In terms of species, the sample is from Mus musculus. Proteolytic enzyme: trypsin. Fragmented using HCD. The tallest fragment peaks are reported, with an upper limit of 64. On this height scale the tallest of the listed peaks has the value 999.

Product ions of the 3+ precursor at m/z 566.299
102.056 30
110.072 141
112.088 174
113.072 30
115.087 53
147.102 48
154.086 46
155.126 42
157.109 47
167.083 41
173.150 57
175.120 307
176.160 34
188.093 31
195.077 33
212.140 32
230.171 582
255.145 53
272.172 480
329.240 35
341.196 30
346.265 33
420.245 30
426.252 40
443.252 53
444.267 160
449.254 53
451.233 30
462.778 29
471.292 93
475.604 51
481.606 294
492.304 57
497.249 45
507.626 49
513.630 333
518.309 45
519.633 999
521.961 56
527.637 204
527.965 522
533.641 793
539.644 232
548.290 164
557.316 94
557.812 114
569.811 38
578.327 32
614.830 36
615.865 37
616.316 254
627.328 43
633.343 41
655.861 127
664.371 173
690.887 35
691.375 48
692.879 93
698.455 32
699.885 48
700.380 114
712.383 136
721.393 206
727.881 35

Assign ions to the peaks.
175.120 (y1) | 272.172 (y2) | 329.240 (b1) | 444.267 (b2) | 616.316 (b4) | 451.233 (b6^2) | 157.109 (y1-H2O) | 255.145 (y2-NH3) | 341.196 (y3-H3PO4) | 698.455 (y4-H3PO4) | 492.304 (y6-H3PO4^2) | 578.327 (y8-H3PO4^2) | 426.252 (b2-H2O) | 664.371 (b8-H3PO4^2) | 533.641 (prec-H3PO4^3) | 102.056 (E immonium) | 112.088 (R-NH3 immonium) | 230.171 (tag ion)

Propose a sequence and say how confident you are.
(tmt)-VDGDREK(tmt)S(ph)PR
Probability: 99%

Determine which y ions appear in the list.
y1 and y2.